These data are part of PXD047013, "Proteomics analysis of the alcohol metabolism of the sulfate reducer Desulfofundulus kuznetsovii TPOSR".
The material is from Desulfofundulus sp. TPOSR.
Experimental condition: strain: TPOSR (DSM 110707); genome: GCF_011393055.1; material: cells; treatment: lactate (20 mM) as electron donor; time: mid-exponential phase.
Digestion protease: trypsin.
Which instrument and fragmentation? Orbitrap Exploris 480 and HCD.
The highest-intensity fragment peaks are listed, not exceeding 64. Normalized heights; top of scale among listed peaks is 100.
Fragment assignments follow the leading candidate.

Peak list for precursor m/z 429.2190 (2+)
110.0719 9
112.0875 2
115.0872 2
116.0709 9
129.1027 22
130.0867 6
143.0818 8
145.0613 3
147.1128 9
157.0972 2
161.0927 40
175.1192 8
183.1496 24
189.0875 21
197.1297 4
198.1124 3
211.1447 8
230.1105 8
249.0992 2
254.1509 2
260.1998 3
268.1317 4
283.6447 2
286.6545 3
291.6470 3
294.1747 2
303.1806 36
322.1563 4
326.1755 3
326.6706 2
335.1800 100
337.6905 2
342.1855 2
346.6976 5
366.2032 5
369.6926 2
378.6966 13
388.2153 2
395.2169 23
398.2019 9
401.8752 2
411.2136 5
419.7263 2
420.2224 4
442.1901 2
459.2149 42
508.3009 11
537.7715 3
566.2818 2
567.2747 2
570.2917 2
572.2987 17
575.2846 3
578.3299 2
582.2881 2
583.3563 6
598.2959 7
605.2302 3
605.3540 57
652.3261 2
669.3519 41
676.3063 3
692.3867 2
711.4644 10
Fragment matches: 110.0719 [imm H], 112.0875 [imm R-NH3], 161.0927 [a2], 175.1192 [y1], 183.1496 [internal-PI-CO], 189.0875 [b2], 211.1447 [internal-PI], 268.1317 [b3-H2O], 286.6545 [y4²⁺], 303.1806 [y5-CH4SO²⁺], 322.1563 [y2], 326.6706 [y5-NH3²⁺], 335.1800 [y5²⁺], 346.6976 [y6-CH4SO²⁺], 369.6926 [y6-H2O²⁺], 378.6966 [y6²⁺], 395.2169 [y3-CH4SO], 442.1901 [y3-NH3], 459.2149 [y3], 508.3009 [y4-CH4SO], 572.2987 [y4], 605.3540 [y5-CH4SO], 652.3261 [y5-NH3], 669.3519 [y5], 692.3867 [y6-CH4SO]
Likeliest peptide: TSPIHM[Oxidation]R
ID confidence: 0.99
Mods: oxidation on M6 | Molecular formula: C35H60N12O11S | Theoretical neutral mass: 856.4225 Da | Explained intensity: 74% | Bond coverage: 6 of 6 | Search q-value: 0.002 | Protein match: 2-isopropylmalate synthase (leuA, A0A1M6E579) | Position in protein: 102-108 | Measured neutral mass: 856.423 Da | Stretches of unproven order: none